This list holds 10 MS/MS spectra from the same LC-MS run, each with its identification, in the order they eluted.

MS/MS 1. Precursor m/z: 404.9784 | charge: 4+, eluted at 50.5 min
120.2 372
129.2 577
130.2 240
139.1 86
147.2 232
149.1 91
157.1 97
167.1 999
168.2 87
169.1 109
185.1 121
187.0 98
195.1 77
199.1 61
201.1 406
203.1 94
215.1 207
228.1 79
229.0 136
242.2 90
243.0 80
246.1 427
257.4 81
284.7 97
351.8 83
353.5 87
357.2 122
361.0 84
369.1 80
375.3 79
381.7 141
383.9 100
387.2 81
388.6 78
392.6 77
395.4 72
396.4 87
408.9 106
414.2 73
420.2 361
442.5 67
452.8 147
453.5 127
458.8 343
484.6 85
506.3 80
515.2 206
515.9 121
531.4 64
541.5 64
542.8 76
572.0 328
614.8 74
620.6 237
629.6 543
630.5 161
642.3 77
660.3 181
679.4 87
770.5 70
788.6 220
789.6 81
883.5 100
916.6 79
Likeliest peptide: EMVDLLKKEGVEVK
Confidence in the match: 0.99
Lower-ranked matches: nothing close
Calculated monoisotopic mass: 1615.8855 Da; Mass error: -0.6 ppm; Residues whose order the peaks leave open: E1-V3, G10-V11
What each peak is: 129.2 is y1-H2O; 629.6 is y11++; 246.1 is y2; 420.2 is y11+++; 458.8 is y8++; 572.0 is y10++; 147.2 is y1; 788.6 is y7; 515.2 is y9++; 660.3 is y6; 357.2 is y3-H2O or b9-H2O+++; 789.6 is y7 13C; 916.6 is y8; 375.3 is y3; 642.3 is y6-H2O; 770.5 is y7-H2O; 531.4 is y5

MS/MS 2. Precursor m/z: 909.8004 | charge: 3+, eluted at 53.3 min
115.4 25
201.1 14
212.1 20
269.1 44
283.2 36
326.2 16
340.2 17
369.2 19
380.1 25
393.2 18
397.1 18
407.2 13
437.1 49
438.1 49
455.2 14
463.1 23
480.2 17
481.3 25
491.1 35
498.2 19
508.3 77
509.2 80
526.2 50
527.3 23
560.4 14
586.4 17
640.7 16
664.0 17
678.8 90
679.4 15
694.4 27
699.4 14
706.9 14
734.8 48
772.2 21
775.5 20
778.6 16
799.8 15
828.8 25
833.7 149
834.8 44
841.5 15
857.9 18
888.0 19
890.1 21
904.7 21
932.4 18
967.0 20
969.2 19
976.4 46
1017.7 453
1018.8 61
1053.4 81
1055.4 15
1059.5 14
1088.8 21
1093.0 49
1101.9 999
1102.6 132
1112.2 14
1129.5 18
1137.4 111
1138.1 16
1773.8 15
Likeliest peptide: EGGPNAPAPGTLPGAAAQGPVSREDALAR
Confidence in the match: 0.90
Lower-ranked matches: nothing close
Calculated monoisotopic mass: 2726.3736 Da; Mass error: +2.1 ppm; Residues whose order the peaks leave open: E1-G3, P4-N5, P9-T11, P13-A15, A16-R29
What each peak is: 1101.9 is y23++; 1017.7 is y21++; 833.7 is y17++; 1137.4 is y24++; 678.8 is y21+++; 1053.4 is y22++; 508.3 is b6-H2O; 526.2 is b6; 438.1 is b5-NH3; 437.1 is b5-H2O; 734.8 is y23+++; 694.4 is b8; 828.8 is y26+++; 481.3 is y14+++; 890.1 is y18++

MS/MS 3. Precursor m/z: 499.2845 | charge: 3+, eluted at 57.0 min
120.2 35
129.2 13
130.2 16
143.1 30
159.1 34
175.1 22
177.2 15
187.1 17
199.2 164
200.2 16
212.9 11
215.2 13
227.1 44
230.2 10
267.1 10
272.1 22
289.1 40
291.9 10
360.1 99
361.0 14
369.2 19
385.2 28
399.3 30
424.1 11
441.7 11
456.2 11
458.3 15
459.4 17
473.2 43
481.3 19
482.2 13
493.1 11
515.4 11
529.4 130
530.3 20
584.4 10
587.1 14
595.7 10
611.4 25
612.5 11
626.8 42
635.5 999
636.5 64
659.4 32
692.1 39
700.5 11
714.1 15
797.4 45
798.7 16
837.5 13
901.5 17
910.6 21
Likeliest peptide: ILPDREIWIAGGR
Confidence in the match: 0.99
Lower-ranked matches: nothing close
Calculated monoisotopic mass: 1494.8307 Da; Mass error: +0.7 ppm; Residues whose order the peaks leave open: P3-D4, R5-I7
What each peak is: 635.5 is y11++; 199.2 is a2; 529.4 is y9++; 360.1 is y4; 227.1 is b2; 473.2 is y5; 289.1 is y3; 692.1 is y12++; 159.1 is imm W; 659.4 is y6; 175.1 is y1; 272.1 is y3-NH3; 361.0 is y4 13C

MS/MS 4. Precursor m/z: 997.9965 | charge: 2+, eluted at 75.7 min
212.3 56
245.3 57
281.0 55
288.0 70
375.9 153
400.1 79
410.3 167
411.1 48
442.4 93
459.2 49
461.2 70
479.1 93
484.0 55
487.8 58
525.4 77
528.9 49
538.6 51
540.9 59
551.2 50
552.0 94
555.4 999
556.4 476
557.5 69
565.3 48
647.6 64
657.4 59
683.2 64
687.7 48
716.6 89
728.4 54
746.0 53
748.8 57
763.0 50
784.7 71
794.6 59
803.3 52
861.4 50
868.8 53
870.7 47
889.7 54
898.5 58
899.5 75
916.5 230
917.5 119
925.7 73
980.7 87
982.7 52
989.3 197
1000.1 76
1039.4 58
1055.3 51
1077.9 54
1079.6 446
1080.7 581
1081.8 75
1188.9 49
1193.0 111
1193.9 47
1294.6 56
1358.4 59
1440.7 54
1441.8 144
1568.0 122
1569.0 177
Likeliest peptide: GPGSEPDYLPGGPTDPGIRL
Confidence in the match: 0.99
Lower-ranked matches: nothing close
Calculated monoisotopic mass: 1993.9745 Da; Mass error: +2.0 ppm; Residues whose order the peaks leave open: G1-G3, S4-E5, D7-Y8, P13-D15, P16-L20
What each peak is: 555.4 is y5; 556.4 is y5 13C; 1079.6 is y11; 916.5 is b9; 989.3 is prec-H2O++; 410.3 is b5-H2O; 1568.0 is y15; 917.5 is b9 13C; 1193.0 is y12; 525.4 is b6; 899.5 is b9-NH3; 925.7 is y9; 784.7 is y15++; 212.3 is b3; 1440.7 is b15; 868.8 is y8; 803.3 is b8; 982.7 is y10; 1193.9 is y12 13C

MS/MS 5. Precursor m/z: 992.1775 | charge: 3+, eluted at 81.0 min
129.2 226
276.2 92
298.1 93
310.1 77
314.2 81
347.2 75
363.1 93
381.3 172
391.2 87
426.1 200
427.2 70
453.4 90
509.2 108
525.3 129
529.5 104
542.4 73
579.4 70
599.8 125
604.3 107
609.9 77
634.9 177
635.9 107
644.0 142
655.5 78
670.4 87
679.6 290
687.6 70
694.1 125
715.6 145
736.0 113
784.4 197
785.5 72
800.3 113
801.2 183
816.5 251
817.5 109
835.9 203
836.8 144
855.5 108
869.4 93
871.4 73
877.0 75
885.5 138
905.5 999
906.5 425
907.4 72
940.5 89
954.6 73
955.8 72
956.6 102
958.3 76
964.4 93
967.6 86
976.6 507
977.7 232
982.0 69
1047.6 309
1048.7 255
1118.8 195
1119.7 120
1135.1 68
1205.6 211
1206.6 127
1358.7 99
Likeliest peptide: TAAFKPAEPGSASAAIEAVSAAAPDALGAAYK
Confidence in the match: 0.99
Lower-ranked matches: nothing close
Calculated monoisotopic mass: 2973.5084 Da; Mass error: +0.8 ppm; Residues whose order the peaks leave open: T1-F4, K5-A7, P9-S11, A12-A14, E17-V19, P24-D25, A26-A29, A30-K32
What each peak is: 905.5 is y9; 976.6 is y10; 906.5 is y9 13C; 1047.6 is y11; 679.6 is b15++; 1048.7 is y11 13C; 816.5 is b8; 977.7 is y10 13C; 129.2 is y1-H2O; 1205.6 is y13; 1118.8 is y12; 381.3 is y3; 644.0 is b14++; 885.5 is b19++ or a9; 1206.6 is y13 13C; 1119.7 is y12 13C; 736.0 is b16++; 817.5 is b8 13C; 529.5 is b11++; 1358.7 is y15-NH3; 453.4 is y9++; 670.4 is b7-NH3 or b15-H2O++; 391.2 is b4; 347.2 is y7++; 687.6 is b7

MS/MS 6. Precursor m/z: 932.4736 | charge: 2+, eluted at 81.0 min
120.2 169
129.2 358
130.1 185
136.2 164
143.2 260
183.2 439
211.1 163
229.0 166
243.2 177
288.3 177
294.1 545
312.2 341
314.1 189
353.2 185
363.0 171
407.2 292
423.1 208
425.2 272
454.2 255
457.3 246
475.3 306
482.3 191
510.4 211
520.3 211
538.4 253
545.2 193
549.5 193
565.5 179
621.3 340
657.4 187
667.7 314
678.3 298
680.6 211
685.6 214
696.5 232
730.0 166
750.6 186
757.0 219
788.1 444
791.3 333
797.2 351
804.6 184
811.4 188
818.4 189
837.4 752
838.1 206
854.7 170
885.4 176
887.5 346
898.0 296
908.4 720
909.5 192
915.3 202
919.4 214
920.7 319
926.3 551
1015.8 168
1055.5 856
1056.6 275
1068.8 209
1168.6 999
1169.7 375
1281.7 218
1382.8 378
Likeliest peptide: AAEPLTILFASESGNSEK
Confidence in the match: 0.99
Lower-ranked matches: nothing close
Calculated monoisotopic mass: 1862.9262 Da; Mass error: +3.5 ppm; Residues whose order the peaks leave open: P4-L5, S11-E12, S13-K18
What each peak is: 1168.6 is y11; 1055.5 is y10; 837.4 is y8; 908.4 is y9; 1382.8 is y13; 1169.7 is y11 13C; 129.2 is y1-H2O; 797.2 is y15++; 621.3 is y6; 1056.6 is y10 13C; 143.2 is b2; 696.5 is b7; 1281.7 is y12; 909.5 is y9 13C; 482.3 is b5; 565.5 is b6-H2O; 120.2 is imm F

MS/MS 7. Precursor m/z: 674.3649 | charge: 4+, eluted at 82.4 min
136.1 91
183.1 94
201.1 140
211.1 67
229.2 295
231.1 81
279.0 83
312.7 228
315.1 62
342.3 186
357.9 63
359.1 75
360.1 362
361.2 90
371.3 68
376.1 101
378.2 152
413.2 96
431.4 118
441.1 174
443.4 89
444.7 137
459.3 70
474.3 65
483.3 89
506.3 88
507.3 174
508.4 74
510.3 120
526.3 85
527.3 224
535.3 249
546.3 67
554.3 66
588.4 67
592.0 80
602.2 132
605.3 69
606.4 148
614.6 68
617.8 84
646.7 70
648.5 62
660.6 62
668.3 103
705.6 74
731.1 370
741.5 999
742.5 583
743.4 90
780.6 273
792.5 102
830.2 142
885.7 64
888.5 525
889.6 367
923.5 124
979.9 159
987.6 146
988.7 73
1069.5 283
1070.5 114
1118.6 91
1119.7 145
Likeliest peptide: NKGVQPLLDAVVDYLPSPADRGEIK
Confidence in the match: 0.99
Lower-ranked matches: nothing close
Calculated monoisotopic mass: 2693.4388 Da; Mass error: -3.1 ppm; Residues whose order the peaks leave open: N1-Q5, D13-Y14, P16-S17, P18-A19, R21-K25
What each peak is: 731.1 is y13++; 1069.5 is y10; 780.6 is y14++; 535.3 is y10++; 312.7 is b6++; 527.3 is b5; 979.9 is y18++; 606.4 is b6-H2O; 830.2 is y15++; 602.2 is y5; 923.5 is y17++; 510.3 is b5-NH3; 1070.5 is y10 13C; 136.1 is imm Y; 1118.6 is b11-NH3; 483.3 is b9++; 443.4 is y8++ or y12-H2O+++; 617.8 is b12++; 592.0 is y11++; 359.1 is y6++; 885.7 is y8

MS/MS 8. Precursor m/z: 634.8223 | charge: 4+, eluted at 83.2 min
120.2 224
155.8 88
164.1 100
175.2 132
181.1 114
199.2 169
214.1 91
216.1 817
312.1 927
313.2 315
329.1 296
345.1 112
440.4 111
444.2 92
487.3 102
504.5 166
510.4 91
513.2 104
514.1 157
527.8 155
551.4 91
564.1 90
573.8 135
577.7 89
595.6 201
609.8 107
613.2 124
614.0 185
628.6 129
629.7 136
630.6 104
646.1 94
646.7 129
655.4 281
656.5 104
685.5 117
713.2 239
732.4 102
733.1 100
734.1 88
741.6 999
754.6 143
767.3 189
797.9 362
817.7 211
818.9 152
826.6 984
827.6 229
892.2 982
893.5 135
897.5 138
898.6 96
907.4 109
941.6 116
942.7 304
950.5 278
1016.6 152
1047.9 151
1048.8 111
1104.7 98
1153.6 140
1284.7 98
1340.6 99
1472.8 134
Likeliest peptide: SQILGGVVMGIGSALHEESMLDHR
Confidence in the match: 0.99
Lower-ranked matches: nothing close
Calculated monoisotopic mass: 2535.2574 Da; Mass error: +1.1 ppm; Residues whose order the peaks leave open: S1-Q2, G5-V7, S13-L15, E18-L21
What each peak is: 741.6 is y13++; 826.6 is y15++; 892.2 is y16++; 312.1 is y2; 216.1 is b2; 797.9 is y14++; 942.7 is b10; 329.1 is b3; 655.4 is b7; 713.2 is y12++; 199.2 is b2-NH3; 1016.6 is y8; 1047.9 is y20++; 754.6 is b8; 1153.6 is y9; 175.2 is y1; 941.6 is y17++; 656.5 is b7 13C; 444.2 is y7++; 214.1 is y3++

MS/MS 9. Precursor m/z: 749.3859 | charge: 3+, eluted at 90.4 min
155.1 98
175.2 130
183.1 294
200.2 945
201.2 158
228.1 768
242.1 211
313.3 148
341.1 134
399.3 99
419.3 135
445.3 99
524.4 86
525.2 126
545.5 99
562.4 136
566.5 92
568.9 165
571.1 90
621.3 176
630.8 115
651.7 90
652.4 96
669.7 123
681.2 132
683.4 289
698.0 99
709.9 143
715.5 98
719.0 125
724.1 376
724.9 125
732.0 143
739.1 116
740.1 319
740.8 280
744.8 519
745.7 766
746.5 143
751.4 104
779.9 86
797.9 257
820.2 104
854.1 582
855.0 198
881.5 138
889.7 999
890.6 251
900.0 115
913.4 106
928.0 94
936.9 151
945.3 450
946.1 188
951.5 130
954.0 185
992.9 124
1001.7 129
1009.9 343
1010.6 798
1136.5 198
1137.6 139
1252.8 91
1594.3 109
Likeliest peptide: NIIQALNDLDWGNKTMMIR
Confidence in the match: 0.99
Lower-ranked matches: nothing close
Calculated monoisotopic mass: 2245.1347 Da; Mass error: +0.5 ppm; Residues whose order the peaks leave open: N1-I2, D8-D10, W11-M16, M17-I18
What each peak is: 889.7 is y15++; 200.2 is a2; 228.1 is b2; 854.1 is y14++; 1009.9 is y17++; 740.1 is y12++; 797.9 is y13++; 1136.5 is y9; 568.9 is y9++; 313.3 is a3; 1137.6 is y9 13C; 419.3 is y3; 341.1 is b3; 175.2 is y1

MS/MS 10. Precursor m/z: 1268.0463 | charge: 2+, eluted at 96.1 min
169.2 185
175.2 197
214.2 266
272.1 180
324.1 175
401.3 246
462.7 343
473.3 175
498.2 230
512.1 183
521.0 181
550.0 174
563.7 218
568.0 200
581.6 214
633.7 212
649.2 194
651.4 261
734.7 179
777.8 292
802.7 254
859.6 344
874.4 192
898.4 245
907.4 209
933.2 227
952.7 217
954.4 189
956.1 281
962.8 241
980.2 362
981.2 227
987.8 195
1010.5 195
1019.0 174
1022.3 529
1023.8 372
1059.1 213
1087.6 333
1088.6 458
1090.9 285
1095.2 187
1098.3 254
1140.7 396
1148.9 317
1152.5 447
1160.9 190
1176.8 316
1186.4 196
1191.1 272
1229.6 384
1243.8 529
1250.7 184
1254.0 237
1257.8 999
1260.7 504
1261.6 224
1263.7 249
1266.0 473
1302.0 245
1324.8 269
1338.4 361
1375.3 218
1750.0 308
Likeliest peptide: AC[Carbamidomethyl]EPSAGLYTFWDYQAGC[Carbamidomethyl]WPR
Confidence in the match: 0.90
Lower-ranked matches: nothing close
Calculated monoisotopic mass: 2534.0784 Da; Mass error: -0.1 ppm; Residues whose order the peaks leave open: A1-L8, Y9-F11, D13-Y14, Q15-W19
What each peak is: 1152.5 is y9; 1338.4 is y10; 1750.0 is y13; 214.2 is b2-H2O; 175.2 is y1; 874.4 is y7; 272.1 is y2

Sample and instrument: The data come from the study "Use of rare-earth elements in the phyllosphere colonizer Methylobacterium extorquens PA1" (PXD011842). The sample material stems from Methylorubrum extorquens PA1. Recorded for this sample: strain: PA1; material: bacterial cells; setting: in planta (Arabidopsis thaliana phyllosphere). Proteins were cut into peptides with trypsin. Peptides were fragmented with HCD and the spectra were recorded on Orbitrap Fusion. Fragments were measured at unit resolution, so match them within 0.5 m/z.